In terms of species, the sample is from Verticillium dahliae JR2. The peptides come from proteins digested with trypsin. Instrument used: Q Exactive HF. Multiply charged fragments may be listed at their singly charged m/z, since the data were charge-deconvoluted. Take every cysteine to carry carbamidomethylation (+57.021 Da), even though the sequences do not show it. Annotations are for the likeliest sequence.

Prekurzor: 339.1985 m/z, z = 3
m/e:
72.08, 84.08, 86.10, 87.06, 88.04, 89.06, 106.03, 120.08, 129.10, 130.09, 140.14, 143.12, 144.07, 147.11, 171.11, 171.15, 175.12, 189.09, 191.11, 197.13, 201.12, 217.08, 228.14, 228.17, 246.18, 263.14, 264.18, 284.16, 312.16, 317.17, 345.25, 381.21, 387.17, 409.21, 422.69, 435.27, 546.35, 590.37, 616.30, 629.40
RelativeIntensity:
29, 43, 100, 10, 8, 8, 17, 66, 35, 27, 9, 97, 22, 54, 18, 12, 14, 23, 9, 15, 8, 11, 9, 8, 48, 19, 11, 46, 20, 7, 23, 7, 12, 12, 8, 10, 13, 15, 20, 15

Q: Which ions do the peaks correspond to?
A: y1 147.11; y2 246.18; y3 345.25; y6 629.40; b2 171.11; y1-H2O 129.10; y1-NH3 130.09; y2-H2O 228.17; a2 143.12; int. DT-CO 189.09; int. DT 217.08; imm(V) 72.08; imm(K-NH3) 84.08; imm(L/I) 86.10; imm(N) 87.06; imm(D) 88.04

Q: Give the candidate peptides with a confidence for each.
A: GLDTGNLVVK
Assignment confidence: confident